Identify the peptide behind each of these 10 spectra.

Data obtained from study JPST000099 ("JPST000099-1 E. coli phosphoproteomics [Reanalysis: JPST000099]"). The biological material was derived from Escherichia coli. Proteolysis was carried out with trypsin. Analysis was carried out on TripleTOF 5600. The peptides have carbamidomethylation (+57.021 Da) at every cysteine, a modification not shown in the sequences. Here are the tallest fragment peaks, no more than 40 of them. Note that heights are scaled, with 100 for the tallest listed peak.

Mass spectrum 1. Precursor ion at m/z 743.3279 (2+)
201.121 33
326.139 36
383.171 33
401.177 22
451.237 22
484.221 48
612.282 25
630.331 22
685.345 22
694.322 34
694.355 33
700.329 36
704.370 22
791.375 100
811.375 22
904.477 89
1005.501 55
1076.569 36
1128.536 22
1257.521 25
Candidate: AGGGS[Phospho]ATLSMGQAAAR (prob. 90%)
Modifications: phosphorylation on S5
Precursor mass error: -2.0 ppm
Peak assignments: 383.171 b_6-H3PO4, 484.221 b_7-H3PO4, 791.375 y_8, 904.477 y_9, 1005.501 y_10, 1076.569 y_11

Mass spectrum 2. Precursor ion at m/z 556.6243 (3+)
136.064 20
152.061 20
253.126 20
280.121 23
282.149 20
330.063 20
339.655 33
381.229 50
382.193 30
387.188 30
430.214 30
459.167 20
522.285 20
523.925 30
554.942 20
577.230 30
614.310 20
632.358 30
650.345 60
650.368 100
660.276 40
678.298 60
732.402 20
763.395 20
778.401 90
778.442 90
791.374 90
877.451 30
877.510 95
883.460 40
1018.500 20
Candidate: RDGTM[Oxidation]TLVGAPATPHK (prob. 90%)
Modifications: oxidation on M5
Precursor mass error: +3.0 ppm
Peak assignments: 280.121 b_5-H2O 2+, 339.655 b_6 2+, 381.229 y_3, 387.188 b_7-H2O 2+, 430.214 b_4, 577.230 b_5, 632.358 y_6-H2O, 650.368 y_6, 660.276 b_6-H2O, 678.298 b_6, 791.374 b_7, 877.510 y_9, 1018.500 b_10

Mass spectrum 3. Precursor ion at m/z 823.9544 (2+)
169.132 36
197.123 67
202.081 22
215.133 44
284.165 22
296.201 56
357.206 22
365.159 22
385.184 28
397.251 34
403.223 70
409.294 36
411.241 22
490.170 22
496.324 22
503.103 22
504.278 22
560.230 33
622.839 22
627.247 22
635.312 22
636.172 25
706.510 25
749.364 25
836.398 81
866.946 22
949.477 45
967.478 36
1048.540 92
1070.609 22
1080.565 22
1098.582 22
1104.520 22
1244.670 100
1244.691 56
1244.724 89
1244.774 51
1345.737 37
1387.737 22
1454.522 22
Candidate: STLTPVVISNMDEIK (prob. 90%)
Modifications: none
Precursor mass error: +21.0 ppm
Peak assignments: 284.165 b_3-H2O, 296.201 int(PVV), 397.251 int(TPVV), 403.223 b_4, 490.170 int(NMDE), 504.278 y_4, 622.839 y_11 2+, 635.312 y_5, 749.364 y_6, 836.398 y_7, 949.477 y_8, 1048.540 y_9, 1244.670 y_11, 1345.737 y_12

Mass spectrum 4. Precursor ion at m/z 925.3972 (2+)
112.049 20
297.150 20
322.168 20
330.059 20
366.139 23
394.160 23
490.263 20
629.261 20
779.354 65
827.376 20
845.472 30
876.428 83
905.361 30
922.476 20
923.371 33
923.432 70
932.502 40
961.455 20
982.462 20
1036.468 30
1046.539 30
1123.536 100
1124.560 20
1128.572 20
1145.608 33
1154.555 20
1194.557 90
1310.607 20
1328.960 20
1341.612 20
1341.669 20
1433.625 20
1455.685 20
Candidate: NLS[Phospho]NFASLGSECTVDR (prob. 90%)
Modifications: phosphorylation on S3
Precursor mass error: +4.6 ppm
Peak assignments: 297.150 b_3-H3PO4, 490.263 y_4, 905.361 y_8-H2O, 923.371 y_8, 1036.468 y_9, 1194.557 y_11, 1341.612 y_12

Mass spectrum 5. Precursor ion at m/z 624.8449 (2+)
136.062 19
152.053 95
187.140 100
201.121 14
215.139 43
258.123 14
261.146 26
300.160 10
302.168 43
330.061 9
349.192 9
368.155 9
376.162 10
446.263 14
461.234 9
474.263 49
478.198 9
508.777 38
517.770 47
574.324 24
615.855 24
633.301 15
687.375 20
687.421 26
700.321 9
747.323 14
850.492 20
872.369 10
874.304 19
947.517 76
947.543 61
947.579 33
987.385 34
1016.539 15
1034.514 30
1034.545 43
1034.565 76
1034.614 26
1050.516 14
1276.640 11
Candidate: TLSPYLQEVAK (prob. 90%)
Modifications: none
Precursor mass error: -0.7 ppm
Peak assignments: 201.121 y_2-NH3, 215.139 b_2, 302.168 b_3, 446.263 y_4, 474.263 y_8 2+, 508.777 y_9-H2O 2+, 517.770 y_9 2+, 574.324 y_5, 947.517 y_8, 1016.539 y_9-H2O, 1034.545 y_9

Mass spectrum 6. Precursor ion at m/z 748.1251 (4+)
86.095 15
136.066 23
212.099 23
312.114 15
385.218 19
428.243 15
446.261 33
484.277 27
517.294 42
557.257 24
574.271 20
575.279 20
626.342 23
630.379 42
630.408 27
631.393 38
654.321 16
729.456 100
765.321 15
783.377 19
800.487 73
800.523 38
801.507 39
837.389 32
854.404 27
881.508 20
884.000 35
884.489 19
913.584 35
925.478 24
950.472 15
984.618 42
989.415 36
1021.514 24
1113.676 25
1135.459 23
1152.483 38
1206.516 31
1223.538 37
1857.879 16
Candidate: GMNTAVGDEGGYAPNLGSNAEALAVIAEAVK (prob. 90%)
Modifications: none
Precursor mass error: +7.2 ppm
Peak assignments: 86.095 immonium L/I, 428.243 y_4-H2O, 446.261 y_4, 517.294 y_5, 574.271 b_6, 630.379 y_6, 729.456 y_7, 800.487 y_8, 884.000 y_18 2+, 913.584 y_9, 984.618 y_10, 989.415 b_11, 1113.676 y_11, 1135.459 b_12-NH3, 1152.483 b_12

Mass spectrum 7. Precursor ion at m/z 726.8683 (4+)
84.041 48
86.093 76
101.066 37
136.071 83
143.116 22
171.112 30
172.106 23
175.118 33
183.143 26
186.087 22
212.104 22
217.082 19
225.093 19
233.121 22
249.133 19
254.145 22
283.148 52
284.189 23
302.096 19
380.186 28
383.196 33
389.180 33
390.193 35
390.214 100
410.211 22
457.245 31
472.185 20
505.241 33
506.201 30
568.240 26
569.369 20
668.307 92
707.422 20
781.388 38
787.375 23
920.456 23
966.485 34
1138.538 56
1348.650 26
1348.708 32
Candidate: VALFSTGDELQLPGQPLGDGQIYDTNR (prob. 90%)
Modifications: none
Precursor mass error: +4.8 ppm
Peak assignments: 143.116 a_2, 171.112 b_2, 175.118 y_1, 383.196 int(PLGD), 390.214 y_3, 505.241 y_4, 668.307 y_5, 781.388 y_6, 920.456 b_9, 966.485 y_8, 1138.538 y_10, 1348.650 y_12

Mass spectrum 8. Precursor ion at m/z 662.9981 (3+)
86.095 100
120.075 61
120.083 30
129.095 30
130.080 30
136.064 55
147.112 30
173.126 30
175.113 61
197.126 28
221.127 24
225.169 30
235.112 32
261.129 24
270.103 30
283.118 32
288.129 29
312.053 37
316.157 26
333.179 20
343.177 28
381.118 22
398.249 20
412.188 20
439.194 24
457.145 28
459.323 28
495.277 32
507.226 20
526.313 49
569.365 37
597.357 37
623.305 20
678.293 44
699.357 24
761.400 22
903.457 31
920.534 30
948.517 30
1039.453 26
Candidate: RIQQAFFGLFTGETEDK (prob. 90%)
Modifications: none
Precursor mass error: -6.1 ppm
Peak assignments: 86.095 immonium L/I, 120.083 immonium F, 147.112 y_1, 398.249 b_3, 526.313 b_4, 597.357 b_5, 678.293 y_6, 948.517 b_8

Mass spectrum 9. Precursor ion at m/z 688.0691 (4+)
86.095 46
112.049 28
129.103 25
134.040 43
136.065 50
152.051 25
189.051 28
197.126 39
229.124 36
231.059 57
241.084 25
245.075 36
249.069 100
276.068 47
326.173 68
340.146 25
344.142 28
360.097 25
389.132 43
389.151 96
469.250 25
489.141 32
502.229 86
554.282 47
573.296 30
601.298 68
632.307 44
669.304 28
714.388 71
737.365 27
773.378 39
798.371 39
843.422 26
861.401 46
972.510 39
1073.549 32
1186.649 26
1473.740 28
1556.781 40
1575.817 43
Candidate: CDLLVIKPDQYQTPVELDDEEDD (prob. 90%)
Modifications: only the fixed ones
Precursor mass error: +5.4 ppm
Peak assignments: 86.095 immonium L/I, 197.126 int(PV), 231.059 y_2-H2O, 245.075 int(DE), 249.069 y_2, 276.068 b_2, 326.173 int(PVE), 344.142 int(LDD), 360.097 y_3-H2O, 389.151 b_3, 489.141 y_4-H2O, 502.229 b_4, 554.282 int(PVELD), 601.298 b_5, 669.304 int(PVELDD), 714.388 b_6, 737.365 b_12 2+, 1473.740 b_12, 1556.781 b_13-H2O

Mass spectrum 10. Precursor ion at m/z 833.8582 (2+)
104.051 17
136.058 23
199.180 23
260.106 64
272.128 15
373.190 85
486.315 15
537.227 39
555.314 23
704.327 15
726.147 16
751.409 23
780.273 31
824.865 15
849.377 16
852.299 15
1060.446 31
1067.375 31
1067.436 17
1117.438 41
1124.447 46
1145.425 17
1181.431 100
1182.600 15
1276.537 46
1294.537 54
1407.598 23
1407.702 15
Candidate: MQLIGGTWY[Phospho]GGEM[Oxidation]K (prob. 90%)
Modifications: phosphorylation on Y9 and oxidation on M13
Precursor mass error: +5.2 ppm
Peak assignments: 104.051 immonium M, 260.106 b_2, 373.190 b_3, 537.227 y_5, 780.273 y_6, 1067.375 y_8, 1117.438 y_10-CH4SO, 1181.431 y_10, 1294.537 y_11, 1407.598 y_12